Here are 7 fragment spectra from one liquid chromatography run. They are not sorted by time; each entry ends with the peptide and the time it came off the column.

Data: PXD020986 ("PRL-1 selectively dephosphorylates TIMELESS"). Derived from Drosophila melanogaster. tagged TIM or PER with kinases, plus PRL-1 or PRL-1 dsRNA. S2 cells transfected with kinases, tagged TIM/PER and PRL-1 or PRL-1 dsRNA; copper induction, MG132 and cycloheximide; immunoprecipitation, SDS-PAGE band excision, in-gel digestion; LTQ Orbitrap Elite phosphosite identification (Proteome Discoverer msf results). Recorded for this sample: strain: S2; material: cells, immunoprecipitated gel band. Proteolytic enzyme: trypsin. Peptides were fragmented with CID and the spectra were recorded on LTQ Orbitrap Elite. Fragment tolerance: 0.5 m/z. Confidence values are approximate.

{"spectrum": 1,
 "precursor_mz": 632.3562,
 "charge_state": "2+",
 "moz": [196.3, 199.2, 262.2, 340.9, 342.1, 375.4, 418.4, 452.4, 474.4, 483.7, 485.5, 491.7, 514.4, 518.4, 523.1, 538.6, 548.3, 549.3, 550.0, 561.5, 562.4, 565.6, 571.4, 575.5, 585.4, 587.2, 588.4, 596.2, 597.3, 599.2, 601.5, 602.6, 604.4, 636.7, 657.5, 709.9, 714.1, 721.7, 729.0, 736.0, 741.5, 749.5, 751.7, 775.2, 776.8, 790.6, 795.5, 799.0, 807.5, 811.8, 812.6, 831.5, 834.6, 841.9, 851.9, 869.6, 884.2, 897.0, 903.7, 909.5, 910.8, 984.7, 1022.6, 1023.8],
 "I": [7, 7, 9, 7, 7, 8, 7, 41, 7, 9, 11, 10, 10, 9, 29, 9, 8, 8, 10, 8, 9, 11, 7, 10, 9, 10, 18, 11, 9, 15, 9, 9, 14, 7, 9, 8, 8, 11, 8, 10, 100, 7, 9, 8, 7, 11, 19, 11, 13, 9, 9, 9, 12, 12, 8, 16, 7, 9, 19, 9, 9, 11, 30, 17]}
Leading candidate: [Gln->pyro-Glu]-QGLIGAPGLIGER (0.99)
Interpreted peaks: [(452.4, "b5"), (474.4, "y4"), (741.5, "y7"), (790.6, "b9"), (795.5, "y8-NH3"), (869.6, "y9"), (903.7, "b10")]
Eluted at 55.9 min

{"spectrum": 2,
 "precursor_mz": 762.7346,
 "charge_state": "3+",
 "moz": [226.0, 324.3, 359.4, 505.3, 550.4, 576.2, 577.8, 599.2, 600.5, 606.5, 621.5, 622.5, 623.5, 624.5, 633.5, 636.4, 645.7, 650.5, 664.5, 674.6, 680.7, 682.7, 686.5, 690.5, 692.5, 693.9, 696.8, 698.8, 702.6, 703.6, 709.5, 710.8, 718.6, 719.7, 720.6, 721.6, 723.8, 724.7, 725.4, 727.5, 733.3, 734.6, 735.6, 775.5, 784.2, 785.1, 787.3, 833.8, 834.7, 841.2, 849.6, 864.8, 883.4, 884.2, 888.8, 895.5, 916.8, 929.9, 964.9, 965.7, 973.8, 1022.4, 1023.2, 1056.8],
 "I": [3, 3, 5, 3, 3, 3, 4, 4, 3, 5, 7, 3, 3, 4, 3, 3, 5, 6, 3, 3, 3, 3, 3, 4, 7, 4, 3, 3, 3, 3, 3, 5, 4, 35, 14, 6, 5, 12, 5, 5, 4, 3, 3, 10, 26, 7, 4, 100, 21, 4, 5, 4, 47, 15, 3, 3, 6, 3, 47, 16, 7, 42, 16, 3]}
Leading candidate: DKDYVVEPEVAQMQRPIIR (0.99)
Interpreted peaks: [(359.4, "b3"), (606.5, "y10++"), (621.5, "b5"), (622.5, "b5 isotope"), (719.7, "y12++"), (724.7, "y18+++"), (784.2, "y13++"), (833.8, "y14++"), (849.6, "b7"), (883.4, "y15++"), (964.9, "y16++"), (1022.4, "y17++"), (1056.8, "b18++")]
Eluted at 47.4 min

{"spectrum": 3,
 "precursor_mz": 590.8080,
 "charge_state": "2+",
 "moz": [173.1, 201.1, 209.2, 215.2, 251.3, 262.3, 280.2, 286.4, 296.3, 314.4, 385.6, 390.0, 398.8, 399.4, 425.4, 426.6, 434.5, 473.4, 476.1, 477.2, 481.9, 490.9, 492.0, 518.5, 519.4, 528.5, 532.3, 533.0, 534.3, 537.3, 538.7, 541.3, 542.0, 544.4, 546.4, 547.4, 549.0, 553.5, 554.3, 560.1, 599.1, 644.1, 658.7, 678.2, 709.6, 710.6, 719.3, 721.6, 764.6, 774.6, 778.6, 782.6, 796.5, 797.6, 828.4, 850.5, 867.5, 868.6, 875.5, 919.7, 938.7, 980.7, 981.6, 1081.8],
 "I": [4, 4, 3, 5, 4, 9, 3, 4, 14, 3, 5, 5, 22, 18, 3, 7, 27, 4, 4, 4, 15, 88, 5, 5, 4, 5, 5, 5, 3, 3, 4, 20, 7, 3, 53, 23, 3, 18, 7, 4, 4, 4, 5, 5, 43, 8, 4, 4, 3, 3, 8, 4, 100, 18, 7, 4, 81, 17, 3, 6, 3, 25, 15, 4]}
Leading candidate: VTIASYFHSR (0.99)
Interpreted peaks: [(173.1, "a2"), (201.1, "b2"), (262.3, "y2"), (286.4, "a3"), (296.3, "b3-H2O"), (314.4, "b3"), (398.8, "y6++"), (399.4, "y3"), (434.5, "y7++"), (481.9, "y8-H2O++"), (490.9, "y8++"), (528.5, "y4-H2O"), (541.3, "y9++"), (546.4, "y4"), (547.4, "y4 isotope"), (709.6, "y5"), (710.6, "y5 isotope"), (764.6, "b7-H2O"), (778.6, "y6-H2O"), (782.6, "b7"), (796.5, "y6"), (797.6, "y6 isotope"), (850.5, "y7-NH3"), (867.5, "y7"), (868.6, "y7 isotope"), (919.7, "b8"), (980.7, "y8"), (981.6, "y8 isotope"), (1081.8, "y9")]
Eluted at 44.5 min

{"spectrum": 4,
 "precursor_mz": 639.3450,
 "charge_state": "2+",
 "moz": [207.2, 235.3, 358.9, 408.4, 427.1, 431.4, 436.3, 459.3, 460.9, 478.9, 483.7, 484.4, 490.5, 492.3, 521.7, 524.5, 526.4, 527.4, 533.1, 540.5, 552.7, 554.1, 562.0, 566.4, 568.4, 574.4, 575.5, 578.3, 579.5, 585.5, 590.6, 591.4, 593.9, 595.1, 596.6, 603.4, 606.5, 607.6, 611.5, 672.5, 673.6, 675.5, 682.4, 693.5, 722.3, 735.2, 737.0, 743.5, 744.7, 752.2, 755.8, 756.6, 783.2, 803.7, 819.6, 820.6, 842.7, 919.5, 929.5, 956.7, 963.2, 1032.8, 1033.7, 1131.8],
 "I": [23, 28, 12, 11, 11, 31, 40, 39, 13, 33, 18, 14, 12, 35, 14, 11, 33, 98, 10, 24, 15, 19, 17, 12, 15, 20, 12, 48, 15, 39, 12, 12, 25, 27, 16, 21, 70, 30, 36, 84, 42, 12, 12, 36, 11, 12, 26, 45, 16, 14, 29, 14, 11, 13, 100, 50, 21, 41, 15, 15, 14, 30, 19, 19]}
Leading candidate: [Gln->pyro-Glu]-QLPHFSPEIVK (0.99)
Interpreted peaks: [(207.2, "b2-H2O"), (431.4, "a4"), (459.3, "b4"), (478.9, "y8++"), (527.4, "y9++"), (568.4, "y5-NH3"), (585.5, "y5"), (606.5, "b5"), (607.6, "b5 isotope"), (672.5, "y6"), (673.6, "y6 isotope"), (675.5, "b6-H2O"), (693.5, "b6"), (819.6, "y7"), (820.6, "y7 isotope"), (919.5, "b8"), (956.7, "y8"), (1032.8, "b9"), (1033.7, "b9 isotope"), (1131.8, "b10")]
Eluted at 53.5 min

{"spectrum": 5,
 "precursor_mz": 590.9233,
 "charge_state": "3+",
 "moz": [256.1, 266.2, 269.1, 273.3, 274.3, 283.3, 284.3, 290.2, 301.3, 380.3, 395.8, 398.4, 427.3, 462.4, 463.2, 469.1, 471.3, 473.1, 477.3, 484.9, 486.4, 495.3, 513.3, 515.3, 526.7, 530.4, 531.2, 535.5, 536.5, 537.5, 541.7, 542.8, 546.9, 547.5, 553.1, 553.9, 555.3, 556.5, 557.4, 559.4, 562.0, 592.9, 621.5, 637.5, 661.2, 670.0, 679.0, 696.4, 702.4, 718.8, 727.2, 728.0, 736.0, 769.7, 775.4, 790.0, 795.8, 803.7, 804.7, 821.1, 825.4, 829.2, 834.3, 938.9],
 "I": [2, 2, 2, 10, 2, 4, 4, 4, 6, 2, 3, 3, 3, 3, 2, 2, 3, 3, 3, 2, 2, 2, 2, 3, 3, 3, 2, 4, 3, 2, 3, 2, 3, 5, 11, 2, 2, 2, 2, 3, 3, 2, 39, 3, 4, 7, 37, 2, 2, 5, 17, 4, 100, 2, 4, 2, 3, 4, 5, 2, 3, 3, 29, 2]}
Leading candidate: NWNDGPEQQQFHDR (0.99)
Interpreted peaks: [(273.3, "a2 or y2-NH3"), (290.2, "y2"), (301.3, "b2"), (427.3, "y3"), (553.1, "y13+++"), (621.5, "y10++"), (679.0, "y11++"), (727.2, "y12-H2O++ or y12-NH3++"), (736.0, "y12++")]
Eluted at 31.9 min

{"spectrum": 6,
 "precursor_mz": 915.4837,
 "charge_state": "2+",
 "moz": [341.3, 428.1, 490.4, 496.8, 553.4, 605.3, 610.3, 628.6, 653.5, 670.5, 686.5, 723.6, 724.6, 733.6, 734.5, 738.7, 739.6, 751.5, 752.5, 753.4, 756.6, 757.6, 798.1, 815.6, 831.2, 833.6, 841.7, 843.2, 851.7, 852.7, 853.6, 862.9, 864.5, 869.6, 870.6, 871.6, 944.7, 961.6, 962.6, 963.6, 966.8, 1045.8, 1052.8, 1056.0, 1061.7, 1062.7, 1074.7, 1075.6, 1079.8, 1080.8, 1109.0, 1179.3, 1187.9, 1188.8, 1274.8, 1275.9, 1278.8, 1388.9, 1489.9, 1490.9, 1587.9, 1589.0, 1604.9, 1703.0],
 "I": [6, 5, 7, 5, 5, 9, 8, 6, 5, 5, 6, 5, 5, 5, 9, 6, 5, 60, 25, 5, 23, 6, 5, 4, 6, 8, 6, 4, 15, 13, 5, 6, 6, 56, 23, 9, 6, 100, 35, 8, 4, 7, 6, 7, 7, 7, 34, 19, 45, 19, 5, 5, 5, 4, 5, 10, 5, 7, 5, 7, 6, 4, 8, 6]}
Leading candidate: KPDTNSIIPLPTNYEK (0.99)
Interpreted peaks: [(341.3, "b3"), (553.4, "y4"), (734.5, "y6-NH3"), (751.5, "y6"), (752.5, "y6 isotope"), (756.6, "b7"), (757.6, "b7 isotope"), (841.7, "a8"), (851.7, "y15++"), (864.5, "y7"), (869.6, "b8"), (870.6, "b8 isotope"), (944.7, "y8-NH3"), (961.6, "y8"), (962.6, "y8 isotope"), (966.8, "b9"), (1061.7, "b10-H2O"), (1062.7, "b10-NH3"), (1074.7, "y9"), (1075.6, "y9 isotope"), (1079.8, "b10"), (1080.8, "b10 isotope"), (1187.9, "y10"), (1188.8, "y10 isotope"), (1274.8, "y11"), (1388.9, "y12"), (1489.9, "y13"), (1587.9, "y14-NH3"), (1589.0, "y14-NH3 isotope"), (1604.9, "y14")]
Eluted at 48.2 min

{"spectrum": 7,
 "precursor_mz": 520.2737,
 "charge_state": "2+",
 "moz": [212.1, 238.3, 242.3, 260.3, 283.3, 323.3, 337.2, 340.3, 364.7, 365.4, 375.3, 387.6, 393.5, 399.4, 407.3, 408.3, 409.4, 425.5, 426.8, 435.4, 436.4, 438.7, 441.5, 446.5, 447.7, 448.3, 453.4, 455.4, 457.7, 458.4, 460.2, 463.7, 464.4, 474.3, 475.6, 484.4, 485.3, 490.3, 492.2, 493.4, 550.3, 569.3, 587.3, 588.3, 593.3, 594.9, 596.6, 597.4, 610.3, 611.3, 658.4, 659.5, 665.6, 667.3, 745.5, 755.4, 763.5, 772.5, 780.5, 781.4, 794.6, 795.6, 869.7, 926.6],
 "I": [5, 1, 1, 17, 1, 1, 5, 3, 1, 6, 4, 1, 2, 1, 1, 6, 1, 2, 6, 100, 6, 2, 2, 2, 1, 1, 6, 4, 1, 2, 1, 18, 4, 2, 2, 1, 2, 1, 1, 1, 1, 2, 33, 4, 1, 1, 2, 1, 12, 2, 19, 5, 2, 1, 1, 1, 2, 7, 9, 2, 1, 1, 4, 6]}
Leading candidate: LGPNAPDDLK (0.99)
Interpreted peaks: [(260.3, "y2"), (365.4, "b4-NH3"), (375.3, "y3"), (425.5, "a5"), (435.4, "y8++ or b5-H2O"), (453.4, "b5"), (463.7, "y9++"), (569.3, "y5-H2O"), (587.3, "y5"), (588.3, "y5 isotope"), (658.4, "y6"), (659.5, "y6 isotope"), (772.5, "y7"), (780.5, "b8"), (781.4, "b8 isotope"), (869.7, "y8"), (926.6, "y9")]
Eluted at 31.1 min